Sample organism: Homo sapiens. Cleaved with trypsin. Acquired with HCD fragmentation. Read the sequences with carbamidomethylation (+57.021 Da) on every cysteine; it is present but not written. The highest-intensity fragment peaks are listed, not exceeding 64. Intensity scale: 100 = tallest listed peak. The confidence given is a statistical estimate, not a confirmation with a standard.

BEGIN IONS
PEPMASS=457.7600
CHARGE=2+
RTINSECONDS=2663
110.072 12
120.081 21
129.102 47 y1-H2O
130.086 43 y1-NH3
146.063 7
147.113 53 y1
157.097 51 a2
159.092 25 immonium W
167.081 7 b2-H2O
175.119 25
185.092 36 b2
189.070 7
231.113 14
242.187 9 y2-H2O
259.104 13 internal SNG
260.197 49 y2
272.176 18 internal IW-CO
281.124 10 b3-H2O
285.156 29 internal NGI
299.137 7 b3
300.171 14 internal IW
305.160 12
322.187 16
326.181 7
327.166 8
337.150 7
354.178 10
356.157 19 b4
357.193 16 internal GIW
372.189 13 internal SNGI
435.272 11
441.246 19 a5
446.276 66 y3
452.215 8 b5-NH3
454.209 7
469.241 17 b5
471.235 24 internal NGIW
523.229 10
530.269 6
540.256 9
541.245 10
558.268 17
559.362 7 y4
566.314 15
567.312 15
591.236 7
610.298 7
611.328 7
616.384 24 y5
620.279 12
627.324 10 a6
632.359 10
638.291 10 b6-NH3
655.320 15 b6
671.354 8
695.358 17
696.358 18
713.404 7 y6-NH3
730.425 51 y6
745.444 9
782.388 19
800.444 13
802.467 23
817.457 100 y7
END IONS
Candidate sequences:
1) PSNGIWIK, probability 0.99
Chemical formula: C43H67N11O11; Theoretical neutral mass: 913.5022 Da; Mass error: +3.6 ppm; Explained intensity: 67%; Bonds covered: 7 of 7; Protein match: Cytochrome P450 4V2 (CYP4V2, Q6ZWL3); Position in protein: 509-516